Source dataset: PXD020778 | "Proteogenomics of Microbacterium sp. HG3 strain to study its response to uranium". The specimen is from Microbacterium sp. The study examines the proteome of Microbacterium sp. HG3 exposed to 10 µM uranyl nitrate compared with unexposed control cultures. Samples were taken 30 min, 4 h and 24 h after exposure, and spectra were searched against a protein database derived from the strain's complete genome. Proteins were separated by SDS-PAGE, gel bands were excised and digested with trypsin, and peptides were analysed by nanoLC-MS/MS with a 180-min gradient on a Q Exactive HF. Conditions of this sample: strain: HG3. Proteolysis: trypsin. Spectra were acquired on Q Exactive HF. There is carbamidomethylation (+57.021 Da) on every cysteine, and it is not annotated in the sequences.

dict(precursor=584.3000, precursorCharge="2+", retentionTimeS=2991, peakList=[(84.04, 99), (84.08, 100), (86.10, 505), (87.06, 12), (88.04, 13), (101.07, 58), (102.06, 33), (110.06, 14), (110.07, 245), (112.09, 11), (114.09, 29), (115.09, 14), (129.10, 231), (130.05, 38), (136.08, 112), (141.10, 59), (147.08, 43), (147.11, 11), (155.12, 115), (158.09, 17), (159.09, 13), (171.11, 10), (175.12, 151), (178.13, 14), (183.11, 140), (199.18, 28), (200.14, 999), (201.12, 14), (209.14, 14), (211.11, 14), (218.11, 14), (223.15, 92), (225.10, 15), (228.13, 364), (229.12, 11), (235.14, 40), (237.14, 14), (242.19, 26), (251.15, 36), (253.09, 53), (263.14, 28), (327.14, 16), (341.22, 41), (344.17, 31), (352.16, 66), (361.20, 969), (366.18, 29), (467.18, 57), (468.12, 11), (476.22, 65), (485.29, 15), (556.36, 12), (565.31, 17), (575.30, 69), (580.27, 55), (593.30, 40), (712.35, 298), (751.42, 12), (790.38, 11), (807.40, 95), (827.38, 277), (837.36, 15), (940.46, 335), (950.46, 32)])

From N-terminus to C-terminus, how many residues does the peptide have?
Peptide length = 9 residues.

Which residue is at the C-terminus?
Arginine, written R.

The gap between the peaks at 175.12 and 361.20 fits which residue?
They sit 186.08 apart, and that matches tryptophan (W) (residue mass 186.08).

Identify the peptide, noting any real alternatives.
NIIDHVDWR - 0.99

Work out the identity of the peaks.
a2 at 200.14, y2 at 361.20, Imm-L/I at 86.10, b2 at 228.13, y7 at 940.46, y5 at 712.35, y6 at 827.38, Imm-H at 110.07, y1 at 175.12, b7 at 807.40, y4 at 575.30, y3 at 476.22, int. DHVD at 467.18, int. DH at 253.09, b3 at 341.22, b5 at 593.30, y2-NH3 at 344.17, int. IDH at 366.18, y1-NH3 at 158.09, a5 at 565.31, int. DH-CO at 225.10, b2-NH3 at 211.11, int. HV at 237.14, int. ID-CO at 201.12, int. HV-CO at 209.14, Imm-W at 159.09, Imm-D at 88.04, a1 at 87.06, b7-NH3 at 790.38, int. ID at 229.12, Imm-R-NH3 at 112.09

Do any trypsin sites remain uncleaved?
Missed cleavages: none.

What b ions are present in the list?
b2, b3, b5 and b7.

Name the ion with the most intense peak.
Ion a2 is the peak at m/z 200.14: the first 2 residues (NI), charge 1+, minus CO.

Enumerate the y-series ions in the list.
y1, y2, y3, y4, y5, y6 and y7.